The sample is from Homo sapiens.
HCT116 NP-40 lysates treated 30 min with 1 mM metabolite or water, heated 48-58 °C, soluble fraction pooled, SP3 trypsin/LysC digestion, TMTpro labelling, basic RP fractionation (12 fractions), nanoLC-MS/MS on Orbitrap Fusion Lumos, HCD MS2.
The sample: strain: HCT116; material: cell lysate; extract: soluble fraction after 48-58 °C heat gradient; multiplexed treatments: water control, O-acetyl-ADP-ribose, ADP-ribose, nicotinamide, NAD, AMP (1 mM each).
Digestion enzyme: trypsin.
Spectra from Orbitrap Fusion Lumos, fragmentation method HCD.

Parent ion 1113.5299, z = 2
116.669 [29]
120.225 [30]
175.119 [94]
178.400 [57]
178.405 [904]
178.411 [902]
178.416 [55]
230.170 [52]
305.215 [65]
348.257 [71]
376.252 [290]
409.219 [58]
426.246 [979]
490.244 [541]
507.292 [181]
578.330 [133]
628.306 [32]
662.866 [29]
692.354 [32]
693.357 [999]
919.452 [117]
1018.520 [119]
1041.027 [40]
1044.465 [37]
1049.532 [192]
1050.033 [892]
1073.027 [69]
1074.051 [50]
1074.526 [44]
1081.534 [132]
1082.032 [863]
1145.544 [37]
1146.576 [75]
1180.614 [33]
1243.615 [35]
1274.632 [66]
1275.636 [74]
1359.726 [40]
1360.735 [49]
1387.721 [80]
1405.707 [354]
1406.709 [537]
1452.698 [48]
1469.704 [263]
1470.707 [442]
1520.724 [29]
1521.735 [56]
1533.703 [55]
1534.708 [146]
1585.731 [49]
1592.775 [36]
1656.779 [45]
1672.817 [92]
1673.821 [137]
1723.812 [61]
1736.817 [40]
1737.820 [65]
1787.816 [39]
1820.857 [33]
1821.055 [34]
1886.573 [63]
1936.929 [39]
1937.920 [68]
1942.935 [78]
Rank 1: (tmtpro)-AMADPEVQQIM(ox)SDPAM(ox)R, 99%
Chemical formula: C85[13C]7H153N23[15N]2O32S3 | Matched intensity: 46% | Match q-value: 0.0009 | Taxon: Homo sapiens
Identified fragments:
175.119: y1
490.244: y4
1533.703: y13
376.252: b1
507.292: b2
578.330: b3
693.357: b4
919.452: b6
1018.520: b7
1146.576: b8
1274.632: b9
1387.721: b10
1736.817: b13
426.246: y4-CH4SO
628.306: y6-CH4SO
1243.615: y11-CH4SO
1469.704: y13-CH4SO
1672.817: b13-CH4SO
348.257: a1
1359.726: a10
1081.534: parent-CH4SO(2+)
305.215: whole tag
1275.636: b9 M+1
1360.735: a10 M+1
1470.707: y13-CH4SO M+1
1673.821: b13-CH4SO M+1
1737.820: b13 M+1